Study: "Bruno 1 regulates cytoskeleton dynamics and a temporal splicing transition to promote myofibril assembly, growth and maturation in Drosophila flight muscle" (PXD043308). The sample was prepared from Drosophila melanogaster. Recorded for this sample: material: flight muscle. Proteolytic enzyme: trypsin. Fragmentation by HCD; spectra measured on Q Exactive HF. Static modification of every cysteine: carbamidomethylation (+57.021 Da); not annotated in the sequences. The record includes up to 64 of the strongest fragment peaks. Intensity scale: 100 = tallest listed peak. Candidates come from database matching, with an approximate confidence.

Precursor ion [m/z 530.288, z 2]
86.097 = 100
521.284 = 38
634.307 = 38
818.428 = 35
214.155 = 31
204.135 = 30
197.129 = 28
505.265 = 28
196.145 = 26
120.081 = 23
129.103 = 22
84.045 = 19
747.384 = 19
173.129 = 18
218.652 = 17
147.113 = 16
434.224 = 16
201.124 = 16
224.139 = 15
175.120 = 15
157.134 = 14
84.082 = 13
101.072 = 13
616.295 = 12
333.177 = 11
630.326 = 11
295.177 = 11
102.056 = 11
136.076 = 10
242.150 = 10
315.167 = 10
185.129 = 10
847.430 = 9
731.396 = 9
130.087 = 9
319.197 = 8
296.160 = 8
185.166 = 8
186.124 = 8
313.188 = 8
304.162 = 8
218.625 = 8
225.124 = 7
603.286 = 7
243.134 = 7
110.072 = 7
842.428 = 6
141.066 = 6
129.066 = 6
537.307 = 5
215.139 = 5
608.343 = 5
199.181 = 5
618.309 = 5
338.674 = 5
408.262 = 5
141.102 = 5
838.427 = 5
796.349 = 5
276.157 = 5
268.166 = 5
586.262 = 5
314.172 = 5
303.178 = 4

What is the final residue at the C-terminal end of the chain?
That is lysine (K).

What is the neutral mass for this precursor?
1058.561 Da [(m/z − 1.00728) × 2].

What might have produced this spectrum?
QLALEATEGK - almost certain, 99%

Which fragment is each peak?
  84.045 imm E-H2O
  84.082 imm K-NH3
  86.097 imm L/I
  101.072 a1
  102.056 imm E
  129.103 y1-H2O
  130.087 y1-NH3
  147.113 y1
  157.134 internal-LA-CO
  185.129 internal-LA
  186.124 y2-H2O
  204.135 y2
  214.155 a2
  215.139 internal-LE-CO
  224.139 b2-H2O
  225.124 b2-NH3
  242.150 b2
  243.134 internal-LE
  295.177 b3-H2O
  296.160 b3-NH3
  313.188 b3
  314.172 internal-ALE
  315.167 y3-H2O
  333.177 y3
  408.262 b4-H2O
  434.224 y4
  505.265 y5
  521.284 parent-H2O(2+)
  537.307 b5-H2O
  608.343 b6-H2O
  616.295 y6-H2O
  634.307 y6
  747.384 y7
  818.428 y8
  838.427 b8-H2O

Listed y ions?
y1, y2, y3, y4, y5, y6, y7 and y8.

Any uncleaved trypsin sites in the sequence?
None were missed.

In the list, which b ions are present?
b2 and b3.

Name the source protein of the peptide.
Mitochondrial chaperone BCS1 (CG4908, Q1EHJ2), residues 157 to 166 (other genes whose proteins hold it: 1).